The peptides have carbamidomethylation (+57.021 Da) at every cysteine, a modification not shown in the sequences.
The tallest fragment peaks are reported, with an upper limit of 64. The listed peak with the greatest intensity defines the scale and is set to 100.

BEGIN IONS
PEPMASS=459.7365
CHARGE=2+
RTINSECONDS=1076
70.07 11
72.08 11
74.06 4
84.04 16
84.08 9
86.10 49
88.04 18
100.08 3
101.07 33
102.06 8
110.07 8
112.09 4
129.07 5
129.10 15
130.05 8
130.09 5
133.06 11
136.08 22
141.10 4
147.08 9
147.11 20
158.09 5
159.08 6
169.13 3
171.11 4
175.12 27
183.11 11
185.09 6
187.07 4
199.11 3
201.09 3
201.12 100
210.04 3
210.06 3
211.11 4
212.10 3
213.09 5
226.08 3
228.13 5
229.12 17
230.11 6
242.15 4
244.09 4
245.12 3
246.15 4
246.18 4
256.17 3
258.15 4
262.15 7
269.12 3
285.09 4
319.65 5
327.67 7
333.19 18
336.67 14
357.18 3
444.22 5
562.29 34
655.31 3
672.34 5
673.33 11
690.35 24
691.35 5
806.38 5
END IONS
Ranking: {"DLQTQASR": "95%"}
PTMs: none
Calculated mass: 917.4567 Da
Precursor mass error: +1.9 ppm
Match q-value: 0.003
Protein's organism: Caenorhabditis elegans
Observed mass: 917.458 Da
Residues whose order the peaks leave open: D1-L2, T4-Q5
Annotation:
201.12 a(2)
86.10 imm(L/I)
562.29 y(5)
101.07 imm(Q)
175.12 y(1)
690.35 y(6)
88.04 a(1)
333.19 y(3)
229.12 b(2)
84.04 imm(Q-NH3)
336.67 y(6)-H2O^2
673.33 y(6)-NH3
262.15 y(2)
230.11 internal-QT
159.08 internal-AS
158.09 y(1)-NH3
672.34 y(6)-H2O
444.22 y(4)-NH3
112.09 imm(R-NH3)
74.06 imm(T)
211.11 b(2)-H2O
242.15 internal-LQ
357.18 b(3)
245.12 y(2)-NH3
212.10 internal-QT-H2O

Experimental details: Species in the dataset: Caenorhabditis elegans and Homo sapiens. The proteins were cleaved with trypsin. Recorded with HCD fragmentation (instrument: Q Exactive HF).